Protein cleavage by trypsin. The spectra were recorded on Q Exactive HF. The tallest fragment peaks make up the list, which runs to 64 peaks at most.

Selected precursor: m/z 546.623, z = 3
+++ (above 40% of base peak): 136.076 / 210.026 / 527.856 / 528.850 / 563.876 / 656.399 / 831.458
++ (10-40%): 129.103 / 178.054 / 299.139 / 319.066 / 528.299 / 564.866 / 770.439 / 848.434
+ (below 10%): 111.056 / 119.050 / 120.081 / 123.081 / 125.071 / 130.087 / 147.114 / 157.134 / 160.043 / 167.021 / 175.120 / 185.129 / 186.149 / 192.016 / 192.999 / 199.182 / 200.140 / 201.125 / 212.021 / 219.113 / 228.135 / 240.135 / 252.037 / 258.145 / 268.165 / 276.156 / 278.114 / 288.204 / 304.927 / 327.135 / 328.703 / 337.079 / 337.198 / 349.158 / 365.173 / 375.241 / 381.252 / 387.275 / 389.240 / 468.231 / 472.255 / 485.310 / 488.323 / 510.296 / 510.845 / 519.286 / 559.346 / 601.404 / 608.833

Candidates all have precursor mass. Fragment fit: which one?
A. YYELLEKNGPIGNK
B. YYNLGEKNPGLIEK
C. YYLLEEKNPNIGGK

B: YYNLGEKNPGLIEK. How many b and y ions does each candidate match? 2 for A, 8 for B and 2 for C.

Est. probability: 0.99
Peak identities: y1-H2O = 129.10 | y1-NH3 = 130.09 | imm Y = 136.08 | y1 = 147.11 | y2-H2O = 258.15 | int. PGL = 268.17 | y2 = 276.16 | a2 = 299.14 | b2 = 327.14 | y6²⁺ = 328.70 | int. PGLI = 381.25 | y3 = 389.24 | int. PGLIE = 510.30 | y5 = 559.35 | y6 = 656.40 | y7 = 770.44